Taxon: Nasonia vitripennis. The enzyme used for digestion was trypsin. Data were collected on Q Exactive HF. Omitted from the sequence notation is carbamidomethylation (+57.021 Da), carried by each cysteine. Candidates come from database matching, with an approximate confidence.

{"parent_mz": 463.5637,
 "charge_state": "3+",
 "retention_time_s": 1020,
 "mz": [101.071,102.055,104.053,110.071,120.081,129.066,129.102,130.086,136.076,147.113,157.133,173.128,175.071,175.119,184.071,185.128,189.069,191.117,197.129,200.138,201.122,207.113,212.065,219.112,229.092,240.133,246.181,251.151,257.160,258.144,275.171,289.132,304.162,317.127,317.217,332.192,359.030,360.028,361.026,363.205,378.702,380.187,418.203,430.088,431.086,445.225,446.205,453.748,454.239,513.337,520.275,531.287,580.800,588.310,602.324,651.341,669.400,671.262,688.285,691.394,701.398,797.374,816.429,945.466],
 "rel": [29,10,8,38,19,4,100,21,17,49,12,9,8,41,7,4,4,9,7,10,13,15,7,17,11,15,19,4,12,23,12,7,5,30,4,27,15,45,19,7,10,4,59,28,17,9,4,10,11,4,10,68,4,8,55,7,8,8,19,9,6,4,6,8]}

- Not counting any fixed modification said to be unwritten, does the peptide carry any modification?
  No, nothing to report.

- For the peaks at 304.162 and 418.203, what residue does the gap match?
  gap=114.041; residue=asparagine (N); residue mass=114.043

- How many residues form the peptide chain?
  12 residues in total.

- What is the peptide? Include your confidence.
  NNSKEDVALNER
Confidence in the match: near certain, 99%

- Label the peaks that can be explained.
  175.119 = y1+; 304.162 = y2+; 418.203 = y3+; 531.287 = y4+; 602.324 = y5+; 701.398 = y6+; 816.429 = y7+; 945.466 = y8+; 580.800 = y10++; 229.092 = b2+; 688.285 = b6+; 212.065 = b2-NH3+; 671.262 = b6-NH3+; 102.055 = E immonium

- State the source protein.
  Protein lingerer (100118888, A0A7M7TD13), residues 54 to 65.

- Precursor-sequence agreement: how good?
  The calculated value is m/z 463.5637, and the resulting error is +0.1 ppm.

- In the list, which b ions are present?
  b2 and b6.